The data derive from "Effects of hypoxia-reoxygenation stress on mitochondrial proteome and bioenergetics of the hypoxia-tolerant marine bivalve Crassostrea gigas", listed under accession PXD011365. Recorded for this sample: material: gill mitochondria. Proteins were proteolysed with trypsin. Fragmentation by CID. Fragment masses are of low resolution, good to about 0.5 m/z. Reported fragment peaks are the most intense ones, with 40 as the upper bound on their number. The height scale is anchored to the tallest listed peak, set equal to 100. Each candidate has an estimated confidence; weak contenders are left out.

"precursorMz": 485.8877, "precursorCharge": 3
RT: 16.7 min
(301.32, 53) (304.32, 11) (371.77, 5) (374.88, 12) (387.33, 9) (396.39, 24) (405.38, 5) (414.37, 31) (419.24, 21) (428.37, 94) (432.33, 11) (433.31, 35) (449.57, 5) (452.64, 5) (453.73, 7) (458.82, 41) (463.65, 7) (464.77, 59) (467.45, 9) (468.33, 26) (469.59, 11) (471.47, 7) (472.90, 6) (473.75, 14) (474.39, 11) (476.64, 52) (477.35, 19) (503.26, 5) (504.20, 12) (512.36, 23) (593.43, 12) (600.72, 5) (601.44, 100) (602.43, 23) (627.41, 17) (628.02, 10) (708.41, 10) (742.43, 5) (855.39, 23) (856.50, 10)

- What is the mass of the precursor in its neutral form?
  Applying (m/z − 1.00728) × 3 yields 1454.641 Da.

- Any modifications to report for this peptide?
  Yes, modified as follows: oxidation on M8.

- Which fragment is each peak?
  m/z 304.32: y2
m/z 433.31: y3
m/z 504.20: y4
m/z 601.44: y5
m/z 301.32: y5++
m/z 374.88: y6++
m/z 432.33: y7++
m/z 593.43: b6
m/z 708.41: b7
m/z 855.39: b8
m/z 428.37: b8++
m/z 476.64: b9++
m/z 512.36: b10++
m/z 419.24: b8-H2O++
m/z 503.26: b10-H2O++
m/z 602.43: y5 13C
m/z 856.50: b8 13C

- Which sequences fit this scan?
  1) GGEHVIDM[Oxidation]PAEER, probability 99%

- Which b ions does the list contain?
  b6, b7, b8, b9 and b10.

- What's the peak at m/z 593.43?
  That's b6 at m/z 593.43, in other words the first 6 residues (GGEHVI), charge 1+.

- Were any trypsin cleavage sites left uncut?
  No site was missed.

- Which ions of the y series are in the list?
  y2, y3, y4, y5, y6 and y7.